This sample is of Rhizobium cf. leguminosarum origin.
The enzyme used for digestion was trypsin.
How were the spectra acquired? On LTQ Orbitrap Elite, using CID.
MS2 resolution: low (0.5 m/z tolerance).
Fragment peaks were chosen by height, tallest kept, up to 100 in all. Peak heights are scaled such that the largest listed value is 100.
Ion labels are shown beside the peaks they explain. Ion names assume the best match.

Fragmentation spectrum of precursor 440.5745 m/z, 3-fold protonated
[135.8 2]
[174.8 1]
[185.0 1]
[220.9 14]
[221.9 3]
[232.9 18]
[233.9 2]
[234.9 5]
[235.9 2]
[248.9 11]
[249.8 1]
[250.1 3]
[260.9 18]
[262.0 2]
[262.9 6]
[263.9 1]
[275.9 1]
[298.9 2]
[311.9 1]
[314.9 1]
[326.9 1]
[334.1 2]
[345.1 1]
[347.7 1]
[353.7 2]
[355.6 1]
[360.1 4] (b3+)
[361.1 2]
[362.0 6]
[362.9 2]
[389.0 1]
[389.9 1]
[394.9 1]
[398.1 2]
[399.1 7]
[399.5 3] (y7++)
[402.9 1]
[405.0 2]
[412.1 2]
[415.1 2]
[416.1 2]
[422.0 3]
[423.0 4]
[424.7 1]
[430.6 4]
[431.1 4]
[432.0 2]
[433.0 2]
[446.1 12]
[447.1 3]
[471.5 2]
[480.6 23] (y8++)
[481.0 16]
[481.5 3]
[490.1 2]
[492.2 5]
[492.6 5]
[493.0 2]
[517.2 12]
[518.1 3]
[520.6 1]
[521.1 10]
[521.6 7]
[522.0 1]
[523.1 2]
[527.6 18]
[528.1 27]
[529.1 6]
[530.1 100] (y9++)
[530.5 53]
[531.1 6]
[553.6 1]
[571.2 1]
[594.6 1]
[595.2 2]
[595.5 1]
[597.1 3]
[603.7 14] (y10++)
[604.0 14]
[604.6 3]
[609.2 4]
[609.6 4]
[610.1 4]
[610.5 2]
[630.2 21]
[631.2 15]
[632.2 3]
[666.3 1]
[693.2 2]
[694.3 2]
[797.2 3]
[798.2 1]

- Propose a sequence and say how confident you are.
  1. IFVYSIDHAVR, 0.99

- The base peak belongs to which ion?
  The identity of the m/z 530.1 peak is y9++: the last 9 residues (VYSIDHAVR), charge 2+.

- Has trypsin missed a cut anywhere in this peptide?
  Missed sites: 0.

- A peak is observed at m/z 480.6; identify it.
  Assignment for m/z 480.6: y8++, i.e. the last 8 residues (YSIDHAVR), charge 2+.

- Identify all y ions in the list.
  y7, y8, y9 and y10.